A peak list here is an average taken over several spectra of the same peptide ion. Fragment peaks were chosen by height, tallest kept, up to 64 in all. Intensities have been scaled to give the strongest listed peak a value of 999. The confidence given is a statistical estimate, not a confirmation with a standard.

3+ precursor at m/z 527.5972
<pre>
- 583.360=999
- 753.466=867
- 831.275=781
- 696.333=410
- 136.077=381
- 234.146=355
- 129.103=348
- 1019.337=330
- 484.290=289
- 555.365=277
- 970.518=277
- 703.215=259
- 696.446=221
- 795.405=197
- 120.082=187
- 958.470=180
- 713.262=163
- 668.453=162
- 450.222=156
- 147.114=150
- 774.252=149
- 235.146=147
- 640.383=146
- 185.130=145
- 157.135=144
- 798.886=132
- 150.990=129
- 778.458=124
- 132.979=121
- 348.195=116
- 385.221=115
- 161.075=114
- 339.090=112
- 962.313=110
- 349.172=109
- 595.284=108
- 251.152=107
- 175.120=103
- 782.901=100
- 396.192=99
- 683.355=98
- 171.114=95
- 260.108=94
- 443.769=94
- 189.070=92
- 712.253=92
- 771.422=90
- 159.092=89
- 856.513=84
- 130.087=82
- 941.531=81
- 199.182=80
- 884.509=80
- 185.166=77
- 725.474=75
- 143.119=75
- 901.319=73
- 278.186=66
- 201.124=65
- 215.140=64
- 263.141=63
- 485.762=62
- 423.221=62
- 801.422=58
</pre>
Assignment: LRDVVIGM[+15.9949]GACTDSK, confident
Intensity explained: 37% | Bonds covered: 9 of 14 | Protein's organism: Escherichia coli
Assigned peaks: 129.10 [y1-H2O]; 130.09 [y1-NH3]; 147.11 [y1]; 234.15 [y2]; 349.17 [y3]; 385.22 [b3]; 450.22 [y4]; 484.29 [b4]; 555.37 [a5]; 583.36 [b5]; 668.45 [a6]; 696.45 [b6]; 725.47 [a7]; 753.47 [b7]

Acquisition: The sample under study is from Escherichia coli. Which fragmentation method? HCD.